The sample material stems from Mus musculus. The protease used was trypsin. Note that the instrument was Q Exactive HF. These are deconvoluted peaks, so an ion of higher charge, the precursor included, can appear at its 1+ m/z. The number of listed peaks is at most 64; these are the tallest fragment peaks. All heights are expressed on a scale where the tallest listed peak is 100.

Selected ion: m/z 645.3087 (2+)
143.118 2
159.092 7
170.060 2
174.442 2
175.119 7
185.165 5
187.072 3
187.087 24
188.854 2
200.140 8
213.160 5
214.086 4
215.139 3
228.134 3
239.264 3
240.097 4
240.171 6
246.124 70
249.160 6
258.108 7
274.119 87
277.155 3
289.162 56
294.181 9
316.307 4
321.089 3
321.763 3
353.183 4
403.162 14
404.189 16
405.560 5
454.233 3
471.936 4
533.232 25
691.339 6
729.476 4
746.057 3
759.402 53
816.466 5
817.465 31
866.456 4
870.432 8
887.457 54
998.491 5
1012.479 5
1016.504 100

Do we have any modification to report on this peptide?
The answer is no.

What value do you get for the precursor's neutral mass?
A neutral mass of 1288.603 Da follows from (m/z − 1.00728) × 2.

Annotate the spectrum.
y1 (175.119); y2 (289.162); y3 (404.189); y4 (533.232); y6 (759.402); y7 (887.457); y8 (1016.504); b2 (274.119); b3 (403.162); y7-NH3 (870.432); y8-H2O (998.491); a2 (246.124); EQ-H2O internal (240.097); EQ internal (258.108); Imm-W (159.092)

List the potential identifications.
  SWEQLLEDNR	very high

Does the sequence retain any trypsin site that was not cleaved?
Zero missed sites.